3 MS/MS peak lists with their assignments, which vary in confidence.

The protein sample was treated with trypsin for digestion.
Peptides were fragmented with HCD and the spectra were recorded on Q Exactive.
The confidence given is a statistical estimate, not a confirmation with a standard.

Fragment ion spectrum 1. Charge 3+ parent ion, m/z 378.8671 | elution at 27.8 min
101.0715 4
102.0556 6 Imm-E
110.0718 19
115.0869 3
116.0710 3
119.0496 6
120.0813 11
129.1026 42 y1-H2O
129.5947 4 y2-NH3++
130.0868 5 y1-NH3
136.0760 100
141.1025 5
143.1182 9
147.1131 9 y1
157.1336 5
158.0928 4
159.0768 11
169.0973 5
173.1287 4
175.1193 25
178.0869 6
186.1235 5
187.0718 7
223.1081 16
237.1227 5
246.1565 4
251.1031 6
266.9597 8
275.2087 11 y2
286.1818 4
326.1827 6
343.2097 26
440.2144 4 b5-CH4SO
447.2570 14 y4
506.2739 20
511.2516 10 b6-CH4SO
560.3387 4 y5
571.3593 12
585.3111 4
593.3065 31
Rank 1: M[Oxidation]GLGEAIGDKK - moderate

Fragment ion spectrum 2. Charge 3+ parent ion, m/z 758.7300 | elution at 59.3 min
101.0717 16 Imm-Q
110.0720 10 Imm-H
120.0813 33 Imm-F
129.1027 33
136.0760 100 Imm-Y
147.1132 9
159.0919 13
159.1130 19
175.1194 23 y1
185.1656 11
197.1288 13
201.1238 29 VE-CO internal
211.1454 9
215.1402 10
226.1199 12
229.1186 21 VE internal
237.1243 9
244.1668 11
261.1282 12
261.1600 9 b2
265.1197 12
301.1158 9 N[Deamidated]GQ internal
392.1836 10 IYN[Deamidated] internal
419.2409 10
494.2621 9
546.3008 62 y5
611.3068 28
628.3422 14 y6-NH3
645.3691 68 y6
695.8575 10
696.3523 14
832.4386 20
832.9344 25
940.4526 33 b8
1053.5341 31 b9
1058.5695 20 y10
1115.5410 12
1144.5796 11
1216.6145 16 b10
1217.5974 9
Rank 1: LFVEHGQEIYN[Deamidated]GQIVGLNSR - moderate or LFVEHGQEIYNGQIVGLNSR as its M+1 isotope - very low
The 1 Da shift has two readings: isotope or deamidation.

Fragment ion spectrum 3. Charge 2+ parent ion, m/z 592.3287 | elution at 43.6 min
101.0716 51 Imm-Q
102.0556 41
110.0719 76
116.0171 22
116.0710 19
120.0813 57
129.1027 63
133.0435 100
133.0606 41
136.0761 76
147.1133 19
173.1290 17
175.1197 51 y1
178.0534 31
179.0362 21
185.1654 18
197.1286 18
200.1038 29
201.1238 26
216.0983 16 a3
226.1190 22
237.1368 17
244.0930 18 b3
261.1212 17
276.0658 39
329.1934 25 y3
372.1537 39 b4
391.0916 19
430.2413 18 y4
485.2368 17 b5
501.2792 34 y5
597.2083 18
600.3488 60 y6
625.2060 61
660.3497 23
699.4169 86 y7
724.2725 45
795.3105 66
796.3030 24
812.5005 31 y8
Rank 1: N[Deamidated]GAQIVVATPGR - very high
Cleavages seen: 8 of 11
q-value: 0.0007